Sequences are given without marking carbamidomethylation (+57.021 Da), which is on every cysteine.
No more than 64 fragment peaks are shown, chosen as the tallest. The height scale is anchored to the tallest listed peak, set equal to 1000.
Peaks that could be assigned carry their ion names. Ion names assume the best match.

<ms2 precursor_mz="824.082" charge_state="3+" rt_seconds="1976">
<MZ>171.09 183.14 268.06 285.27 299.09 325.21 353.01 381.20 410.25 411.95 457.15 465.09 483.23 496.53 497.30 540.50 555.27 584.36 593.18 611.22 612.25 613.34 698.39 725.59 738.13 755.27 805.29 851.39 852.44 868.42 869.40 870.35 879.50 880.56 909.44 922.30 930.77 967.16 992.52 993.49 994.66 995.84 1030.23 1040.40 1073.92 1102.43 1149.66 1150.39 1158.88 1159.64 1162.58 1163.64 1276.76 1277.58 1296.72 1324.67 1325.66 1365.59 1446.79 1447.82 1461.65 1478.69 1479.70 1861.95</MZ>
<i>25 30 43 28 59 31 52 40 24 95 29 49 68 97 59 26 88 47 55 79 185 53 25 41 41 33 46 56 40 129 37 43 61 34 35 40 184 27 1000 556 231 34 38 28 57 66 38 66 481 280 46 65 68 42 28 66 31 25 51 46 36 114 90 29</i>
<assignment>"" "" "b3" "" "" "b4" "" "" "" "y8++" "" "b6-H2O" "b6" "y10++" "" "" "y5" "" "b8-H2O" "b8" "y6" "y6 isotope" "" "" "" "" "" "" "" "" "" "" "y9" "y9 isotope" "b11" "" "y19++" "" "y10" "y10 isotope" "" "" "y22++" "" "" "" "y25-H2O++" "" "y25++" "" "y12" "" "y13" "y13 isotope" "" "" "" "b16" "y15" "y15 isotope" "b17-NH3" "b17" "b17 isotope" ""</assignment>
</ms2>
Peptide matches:
* GPP[+15.9949]GSAGAP[+15.9949]GKDGLNGLP[+15.9949]GPIGP[+15.9949]P[+15.9949]GPR	less likely, 25%
* GPP[+15.9949]GSAGAP[+15.9949]GKDGLNGLP[+15.9949]GPIGPP[+15.9949]GP[+15.9949]R	less likely, 25%
* GP[+15.9949]PGSAGAP[+15.9949]GKDGLNGLP[+15.9949]GPIGPP[+15.9949]GP[+15.9949]R	less likely, 10%
* GP[+15.9949]PGSAGAP[+15.9949]GKDGLNGLP[+15.9949]GPIGP[+15.9949]P[+15.9949]GPR	less likely, 10%
* something unlisted	less likely, 30%
Positional isomers that this scan does not fully resolve.

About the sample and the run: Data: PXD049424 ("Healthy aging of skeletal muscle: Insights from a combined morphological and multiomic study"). Sample from Homo sapiens. Recorded for this sample: material: skeletal muscle biopsy; clinical group: healthy (no neuromuscular disorder); extract: whole tissue protein lysate, tryptic digest. Peptides were generated by digestion with trypsin. Acquisition details: instrument Orbitrap Fusion Lumos, fragmentation HCD. Fragment m/z values are accurate only to about 0.5.